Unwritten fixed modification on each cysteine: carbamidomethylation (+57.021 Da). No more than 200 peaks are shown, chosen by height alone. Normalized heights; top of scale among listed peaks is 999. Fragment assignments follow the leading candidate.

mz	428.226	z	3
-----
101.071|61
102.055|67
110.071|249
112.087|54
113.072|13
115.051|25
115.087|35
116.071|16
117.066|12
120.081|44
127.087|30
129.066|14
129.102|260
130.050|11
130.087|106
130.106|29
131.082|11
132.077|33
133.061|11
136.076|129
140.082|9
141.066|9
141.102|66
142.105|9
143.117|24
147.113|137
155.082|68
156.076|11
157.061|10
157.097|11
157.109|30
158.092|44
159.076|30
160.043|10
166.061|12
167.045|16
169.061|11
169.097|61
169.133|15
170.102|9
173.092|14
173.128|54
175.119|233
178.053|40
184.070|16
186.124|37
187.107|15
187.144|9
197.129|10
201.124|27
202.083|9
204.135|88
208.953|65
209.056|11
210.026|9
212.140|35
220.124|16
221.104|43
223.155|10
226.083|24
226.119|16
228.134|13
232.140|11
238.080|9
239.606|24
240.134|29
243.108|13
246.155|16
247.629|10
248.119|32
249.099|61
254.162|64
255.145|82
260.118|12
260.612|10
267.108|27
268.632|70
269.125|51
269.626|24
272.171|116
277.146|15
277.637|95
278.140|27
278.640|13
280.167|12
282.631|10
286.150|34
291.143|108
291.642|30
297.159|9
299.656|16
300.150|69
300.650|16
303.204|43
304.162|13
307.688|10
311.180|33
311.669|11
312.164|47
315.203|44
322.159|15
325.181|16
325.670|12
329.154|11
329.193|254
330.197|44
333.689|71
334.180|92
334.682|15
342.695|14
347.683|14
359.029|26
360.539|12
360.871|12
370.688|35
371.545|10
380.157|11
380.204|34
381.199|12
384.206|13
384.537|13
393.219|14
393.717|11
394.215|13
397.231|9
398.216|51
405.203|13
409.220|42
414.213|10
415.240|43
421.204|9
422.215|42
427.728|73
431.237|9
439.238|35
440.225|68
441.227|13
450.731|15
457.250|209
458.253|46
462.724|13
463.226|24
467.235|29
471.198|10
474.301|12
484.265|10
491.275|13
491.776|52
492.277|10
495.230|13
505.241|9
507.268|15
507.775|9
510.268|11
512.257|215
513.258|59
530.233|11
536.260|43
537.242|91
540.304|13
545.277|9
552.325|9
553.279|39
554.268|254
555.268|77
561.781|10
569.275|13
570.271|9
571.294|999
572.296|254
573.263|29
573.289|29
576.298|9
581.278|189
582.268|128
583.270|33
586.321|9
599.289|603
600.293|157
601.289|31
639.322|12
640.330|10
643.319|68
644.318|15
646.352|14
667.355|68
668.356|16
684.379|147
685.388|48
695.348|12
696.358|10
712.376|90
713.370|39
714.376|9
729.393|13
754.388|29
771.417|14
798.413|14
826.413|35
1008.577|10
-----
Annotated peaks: 101.071: Q immonium, 112.087: R-NH3 immonium, 127.087: int PG-CO, 155.082: int PG, 157.109: y1-H2O, 158.092: y1-NH3, 173.128: int SL-CO, 175.119: y1, 184.070: int SN-H2O, 201.124: int SL, 202.083: int SN, 228.134: int LN, 243.108: int NQ, 247.629: b5-H2O^2+, 248.119: b5-NH3^2+, 254.162: b2, 255.145: y2-NH3, 272.171: y2, 277.637: y5-NH3^2+, 278.140: y5-NH3^2+ 13C, 278.640: y5-NH3^2+ 13C2, 286.150: y5^2+, 291.143: b6-H2O^2+, 291.642: b6-H2O^2+ 13C, 300.150: b6^2+, 300.650: b6^2+ 13C, 311.180: b3, 312.164: y3-NH3, 329.193: y3, 330.197: y3 13C, 334.180: y6-NH3^2+, 334.682: y6-NH3^2+ 13C, 342.695: y6^2+, 347.683: b7-H2O^2+, 380.204: b4-H2O, 398.216: b4, 405.203: b8-NH3^2+, 422.215: prec-H2O^3+, 439.238: y4-H2O, 440.225: y4-NH3, 441.227: y4-NH3 13C, 457.250: y4, 458.253: y4 13C, 484.265: a5, 495.230: b5-NH3, 512.257: b5, 513.258: b5 13C, 554.268: y5-NH3, 555.268: y5-NH3 13C, 571.294: y5, 572.296: y5 13C, 581.278: b6-H2O, 582.268: b6-NH3, 583.270: b6-NH3 13C, 599.289: b6, 600.293: b6 13C, 667.355: y6-NH3, 668.356: y6-NH3 13C, 684.379: y6, 685.388: y6 13C, 695.348: b7-NH3, 712.376: b7, 754.388: y7-NH3, 771.417: y7, 826.413: b8
Assignment: RPGSNSLNQGPR, probability 99%
Modified residues: none | Calculated monoisotopic mass: 1281.6538 Da | Share of listed intensity explained: 61% | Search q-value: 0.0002 | Precursor neutral mass: 1281.656 Da | Order taken from the database: R1-P2

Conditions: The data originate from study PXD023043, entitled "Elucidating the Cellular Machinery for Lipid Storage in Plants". Sampled organism(s): Nicotiana benthamiana. The protease used was trypsin. The instrument used was Q Exactive.